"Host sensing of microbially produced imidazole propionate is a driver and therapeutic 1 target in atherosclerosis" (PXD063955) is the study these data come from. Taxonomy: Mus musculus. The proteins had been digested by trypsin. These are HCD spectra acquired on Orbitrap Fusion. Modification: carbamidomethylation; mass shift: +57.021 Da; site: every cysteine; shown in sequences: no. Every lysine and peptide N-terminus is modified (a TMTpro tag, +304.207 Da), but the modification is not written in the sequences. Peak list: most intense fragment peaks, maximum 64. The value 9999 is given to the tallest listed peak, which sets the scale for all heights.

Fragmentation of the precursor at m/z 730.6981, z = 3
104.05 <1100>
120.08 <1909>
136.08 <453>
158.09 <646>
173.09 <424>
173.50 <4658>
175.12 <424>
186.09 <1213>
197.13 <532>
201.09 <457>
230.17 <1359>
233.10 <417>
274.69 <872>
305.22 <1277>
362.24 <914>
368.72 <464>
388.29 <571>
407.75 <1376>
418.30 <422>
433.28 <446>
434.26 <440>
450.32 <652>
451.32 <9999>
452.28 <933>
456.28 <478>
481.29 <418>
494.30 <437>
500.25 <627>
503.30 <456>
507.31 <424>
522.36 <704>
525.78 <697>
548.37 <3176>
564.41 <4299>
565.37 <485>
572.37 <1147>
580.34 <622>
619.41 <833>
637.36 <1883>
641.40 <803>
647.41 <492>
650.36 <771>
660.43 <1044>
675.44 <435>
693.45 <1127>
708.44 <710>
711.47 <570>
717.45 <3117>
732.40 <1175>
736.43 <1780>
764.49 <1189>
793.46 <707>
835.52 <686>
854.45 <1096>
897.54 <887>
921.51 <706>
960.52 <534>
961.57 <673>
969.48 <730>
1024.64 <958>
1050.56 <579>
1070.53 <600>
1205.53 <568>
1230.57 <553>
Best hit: GPLCIDCTDGFFSLQR 90%
Modifications: only the fixed ones
Monoisotopic mass: 2189.0570 Da
Precursor mass error: +7.1 ppm
Explained intensity: 17%
Cleavages seen: 10 of 15
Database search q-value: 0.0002
Source protein: Protein disulfide isomerase Creld2 (Creld2, Q9CYA0)
Location: 172-187
Taxon: Mus musculus
Annotation: 120.08 is immonium F, 158.09 is y1-17, 175.12 is y1, 305.22 is cleaved tag, 362.24 is b1, 503.30 is y4, 572.37 is b3, 650.36 is y5, 732.40 is b4, 854.45 is y7, 960.52 is b6, 969.48 is y8, 1070.53 is y9, 1230.57 is y10